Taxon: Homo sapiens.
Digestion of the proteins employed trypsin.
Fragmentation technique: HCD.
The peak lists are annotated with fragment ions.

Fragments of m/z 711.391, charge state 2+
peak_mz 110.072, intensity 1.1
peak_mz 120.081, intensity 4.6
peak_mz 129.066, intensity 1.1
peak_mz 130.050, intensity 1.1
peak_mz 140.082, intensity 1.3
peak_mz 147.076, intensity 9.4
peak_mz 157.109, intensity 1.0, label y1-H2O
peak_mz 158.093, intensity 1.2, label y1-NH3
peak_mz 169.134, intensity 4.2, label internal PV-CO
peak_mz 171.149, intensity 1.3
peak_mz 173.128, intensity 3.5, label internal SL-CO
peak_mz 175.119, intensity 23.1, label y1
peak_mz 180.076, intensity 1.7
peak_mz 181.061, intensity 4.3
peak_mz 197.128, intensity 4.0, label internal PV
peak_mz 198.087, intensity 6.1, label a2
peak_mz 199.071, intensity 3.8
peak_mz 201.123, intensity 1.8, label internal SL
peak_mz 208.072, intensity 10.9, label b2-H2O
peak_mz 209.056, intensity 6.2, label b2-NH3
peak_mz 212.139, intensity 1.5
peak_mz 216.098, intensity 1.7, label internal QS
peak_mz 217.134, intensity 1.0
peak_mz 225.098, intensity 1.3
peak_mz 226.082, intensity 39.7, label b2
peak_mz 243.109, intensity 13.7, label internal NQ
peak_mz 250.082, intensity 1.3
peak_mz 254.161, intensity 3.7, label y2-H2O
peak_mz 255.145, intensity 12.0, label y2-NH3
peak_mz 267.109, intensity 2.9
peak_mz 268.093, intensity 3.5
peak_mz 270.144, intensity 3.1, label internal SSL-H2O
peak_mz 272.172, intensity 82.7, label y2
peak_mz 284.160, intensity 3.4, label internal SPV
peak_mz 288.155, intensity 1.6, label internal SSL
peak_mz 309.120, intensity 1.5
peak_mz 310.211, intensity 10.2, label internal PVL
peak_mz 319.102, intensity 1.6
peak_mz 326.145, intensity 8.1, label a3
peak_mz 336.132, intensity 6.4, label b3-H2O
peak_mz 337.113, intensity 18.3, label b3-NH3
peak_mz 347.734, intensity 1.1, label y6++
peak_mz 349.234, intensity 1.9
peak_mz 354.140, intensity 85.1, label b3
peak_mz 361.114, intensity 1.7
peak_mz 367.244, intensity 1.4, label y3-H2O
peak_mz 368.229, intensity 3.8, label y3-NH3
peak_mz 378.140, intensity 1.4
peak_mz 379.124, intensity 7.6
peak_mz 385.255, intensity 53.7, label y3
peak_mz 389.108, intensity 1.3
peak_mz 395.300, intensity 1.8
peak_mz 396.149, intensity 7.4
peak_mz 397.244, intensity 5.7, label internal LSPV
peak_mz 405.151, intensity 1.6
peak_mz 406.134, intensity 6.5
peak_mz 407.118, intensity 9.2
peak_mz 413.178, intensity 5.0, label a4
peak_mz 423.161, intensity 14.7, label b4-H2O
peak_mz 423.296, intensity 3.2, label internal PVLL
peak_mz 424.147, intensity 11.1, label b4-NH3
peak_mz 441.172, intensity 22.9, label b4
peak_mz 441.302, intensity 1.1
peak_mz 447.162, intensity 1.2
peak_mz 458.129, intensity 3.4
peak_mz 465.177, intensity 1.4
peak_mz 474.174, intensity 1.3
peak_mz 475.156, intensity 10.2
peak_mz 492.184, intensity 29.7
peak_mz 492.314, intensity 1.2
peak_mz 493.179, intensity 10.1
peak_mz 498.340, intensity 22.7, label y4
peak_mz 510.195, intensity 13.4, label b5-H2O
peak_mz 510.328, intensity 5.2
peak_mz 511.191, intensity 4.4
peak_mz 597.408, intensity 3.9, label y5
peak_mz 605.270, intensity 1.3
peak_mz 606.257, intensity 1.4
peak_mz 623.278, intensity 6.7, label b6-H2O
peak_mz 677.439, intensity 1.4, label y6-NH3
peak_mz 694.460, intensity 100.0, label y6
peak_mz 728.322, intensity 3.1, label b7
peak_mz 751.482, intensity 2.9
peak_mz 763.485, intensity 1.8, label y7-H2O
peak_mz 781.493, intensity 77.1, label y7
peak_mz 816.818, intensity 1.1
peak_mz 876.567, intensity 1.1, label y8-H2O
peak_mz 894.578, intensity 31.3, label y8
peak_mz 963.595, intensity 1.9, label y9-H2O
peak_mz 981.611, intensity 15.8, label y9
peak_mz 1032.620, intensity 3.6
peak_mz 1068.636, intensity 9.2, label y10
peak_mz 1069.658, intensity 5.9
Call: [Gln->pyro-Glu]-QNQSSLSPVLLPR (99%)
PTMs: cyclisation to pyroglutamate on the N-terminus | Elemental formula: C62H104N18O20 | Monoisotopic mass: 1420.7674 Da | Backbone bonds with an ion: 11 of 12 | Source protein: Cerberus (CER1, O95813) | Residues: 25-37 | Species: Homo sapiens | Measured neutral mass: 1420.767 Da